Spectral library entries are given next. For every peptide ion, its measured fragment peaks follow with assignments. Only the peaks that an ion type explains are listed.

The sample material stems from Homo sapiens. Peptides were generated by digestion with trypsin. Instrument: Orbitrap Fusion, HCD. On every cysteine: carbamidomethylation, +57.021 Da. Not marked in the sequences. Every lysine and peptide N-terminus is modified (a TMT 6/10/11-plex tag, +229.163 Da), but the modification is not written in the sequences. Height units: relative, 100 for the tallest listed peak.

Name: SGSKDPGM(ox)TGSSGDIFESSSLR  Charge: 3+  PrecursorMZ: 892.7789
175.119  7 "y1" | 230.170  17 "whole tag" | 317.203  4 "b1" | 467.274  100 "b5^2" | 544.313  3 "b7^2" |
549.299  7 "y5" | 825.413  7 "y7" | 860.912  3 "b14-H2O^2" | 869.921  11 "b14^2" | 871.446  85 "precursor-CH4SO^3" |
886.778  6 "precursor-H2O^3" | 933.543  9 "b5" | 938.496  16 "y8" | 1053.514  3 "y9" | 1110.542  6 "y10" |
1197.572  5 "y11" | 1284.597  3 "y12" | 1341.629  11 "y13" | 1442.678  7 "y14" | 1679.789  31 "y17-CH4SO" |
1743.792  14 "y17"
Certainty: 99%

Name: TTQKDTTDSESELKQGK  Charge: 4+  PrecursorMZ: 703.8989
230.170  87 "whole tag" | 433.298  26 "y2" | 516.351  49 "y5^2" | 516.809  91 "b5^2" | 561.357  41 "y3" |
624.392  31 "y7^2" | 675.371  78 "b8^2" | 699.395  57 "precursor-H2O^4" | 699.642  80 "precursor-NH3^4" | 699.898  100 "precursor-NH3^4 13C" |
732.429  74 "y9^2" | 751.413  30 "b14^3" | 783.409  18 "b10^2" | 789.941  19 "y10^2" | 828.126  29 "y16^3" |
840.466  18 "y11^2" | 882.437  17 "b12-H2O^2" | 890.986  82 "y12^2" | 948.495  30 "y13^2"
Certainty: 99%

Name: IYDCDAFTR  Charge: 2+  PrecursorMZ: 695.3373
112.087  4 "imm R-NH3" | 120.081  31 "imm F" | 136.076  4 "imm Y" | 158.092  9 "y1-NH3" | 175.119  35 "y1" |
230.170  79 "whole tag" | 259.140  17 "y2-NH3" | 276.166  6 "y2" | 315.259  29 "a1" | 343.254  36 "b1" |
406.208  10 "y3-NH3" | 423.236  5 "y3" | 477.247  4 "y4-NH3" | 494.272  100 "y4" | 506.319  15 "b2" |
621.345  51 "b3" | 686.328  10 "precursor-H2O^2" | 769.330  61 "y6" | 884.357  12 "y7" | 896.403  95 "b5" |
967.439  46 "b6" | 1047.420  52 "y8" | 1086.515  8 "a7" | 1114.509  21 "b7"
Certainty: 99%

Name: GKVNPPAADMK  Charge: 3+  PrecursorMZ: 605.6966
230.170  49 "whole tag" | 322.728  6 "b2^2" | 358.264  13 "y1-H2O" | 372.263  13 "b3^2" | 376.275  22 "y1" |
429.284  100 "b4^2" | 431.239  8 "y6^2" | 477.811  25 "b5^2" | 479.765  54 "y7^2" | 507.316  43 "y2" |
561.855  12 "b7^2" | 599.691  9 "precursor-H2O^3" | 600.023  31 "precursor-NH3^3" | 622.343  17 "y3" | 644.450  9 "b2" |
654.888  29 "b9^2" | 693.378  18 "y4" | 743.517  8 "b3" | 764.420  20 "y5" | 829.565  5 "a4" |
857.561  58 "b4" | 861.471  43 "y6" | 958.524  48 "y7" | 1072.566  5 "y8"
Certainty: 99%

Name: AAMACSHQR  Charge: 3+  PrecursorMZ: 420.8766
104.053  24 "imm M" | 110.071  40 "imm H" | 112.087  4 "imm R-NH3" | 133.043  35 "imm C(cam)" | 158.092  5 "y1-NH3" |
175.119  35 "y1" | 220.622  13 "y3^2" | 225.098  7 "int SH" | 230.170  77 "whole tag" | 264.138  5 "y4^2" |
266.124  5 "int HQ" | 273.213  6 "a1" | 286.151  10 "y2-NH3" | 301.207  20 "b1" | 303.177  28 "y2" |
344.153  8 "y5^2" | 344.249  11 "a2" | 353.156  4 "int SHQ" | 372.244  100 "b2" | 423.209  7 "y3-NH3" |
440.236  33 "y3" | 475.290  13 "a3" | 503.285  90 "b3" | 509.258  7 "y4-H2O" | 510.243  5 "y4-NH3" |
527.268  55 "y4" | 546.326  9 "a4" | 574.322  48 "b4" | 670.273  6 "y5-NH3" | 687.299  39 "y5" |
706.359  7 "a5" | 734.352  10 "b5" | 741.309  3 "y6-NH3" | 758.337  24 "y6" | 821.384  5 "b6"
Certainty: 99%

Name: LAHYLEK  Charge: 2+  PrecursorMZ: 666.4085
110.071  15 "imm H" | 136.076  10 "imm Y" | 209.103  8 "int AH" | 230.170  100 "whole tag" | 301.129  5 "int HY" |
315.259  32 "a1" | 343.254  70 "b1" | 372.167  7 "int AHY" | 376.275  58 "y1" | 386.296  14 "a2" |
414.291  77 "b2" | 459.764  6 "y5^2" | 485.251  5 "int AHYL" | 495.285  4 "y6^2" | 505.319  32 "y2" |
523.355  23 "a3" | 551.350  62 "b3" | 618.403  67 "y3" | 657.404  9 "precursor-H2O^2" | 657.906  10 "precursor-H2O^2 13C" |
686.418  14 "a4" | 714.414  39 "b4" | 781.467  97 "y4" | 827.498  25 "b5" | 918.525  77 "y5" |
956.541  28 "b6" | 989.563  67 "y6"
Certainty: 99%